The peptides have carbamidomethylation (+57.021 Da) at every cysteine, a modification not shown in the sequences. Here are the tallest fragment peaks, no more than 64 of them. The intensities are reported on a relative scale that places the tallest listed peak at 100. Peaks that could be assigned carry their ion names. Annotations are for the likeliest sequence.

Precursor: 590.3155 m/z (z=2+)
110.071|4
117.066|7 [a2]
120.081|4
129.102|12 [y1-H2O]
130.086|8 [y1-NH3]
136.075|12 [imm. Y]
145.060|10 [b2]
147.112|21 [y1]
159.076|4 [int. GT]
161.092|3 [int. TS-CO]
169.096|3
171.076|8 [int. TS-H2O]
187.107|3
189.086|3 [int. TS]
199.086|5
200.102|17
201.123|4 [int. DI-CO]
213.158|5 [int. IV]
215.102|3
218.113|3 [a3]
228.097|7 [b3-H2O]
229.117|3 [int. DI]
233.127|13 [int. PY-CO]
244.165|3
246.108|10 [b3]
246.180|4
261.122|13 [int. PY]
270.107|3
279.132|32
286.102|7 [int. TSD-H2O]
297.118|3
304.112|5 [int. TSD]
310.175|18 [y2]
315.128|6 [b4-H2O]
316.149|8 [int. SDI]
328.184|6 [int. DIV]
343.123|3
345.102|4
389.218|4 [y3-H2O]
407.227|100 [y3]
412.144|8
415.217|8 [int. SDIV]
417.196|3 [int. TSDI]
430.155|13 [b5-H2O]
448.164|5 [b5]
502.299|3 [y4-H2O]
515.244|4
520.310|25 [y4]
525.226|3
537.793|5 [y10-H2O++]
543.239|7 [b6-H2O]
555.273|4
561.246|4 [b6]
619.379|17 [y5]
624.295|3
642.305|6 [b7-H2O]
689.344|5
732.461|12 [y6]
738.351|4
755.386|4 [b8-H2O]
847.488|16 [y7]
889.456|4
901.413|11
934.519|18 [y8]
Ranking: {"SGTSDIVLPYK": "99%"}
Modifications: none; Elemental formula: C53H86N12O18; Calculated monoisotopic mass: 1178.6183 Da; Mass error: -1.6 ppm; Intensity explained: 76%; Bond coverage: 9 of 10; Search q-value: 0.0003; Source protein: DELTA-actitoxin-Aeq1c (LOC116288142, A0A6P8H2W4); Location: 89-99; Residues the ladder does not order: S1-G2

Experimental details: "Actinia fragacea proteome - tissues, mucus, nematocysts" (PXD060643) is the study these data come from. The specimen is from Actinia fragacea. The proteins underwent trypsin digestion. Data acquired on Q Exactive HF.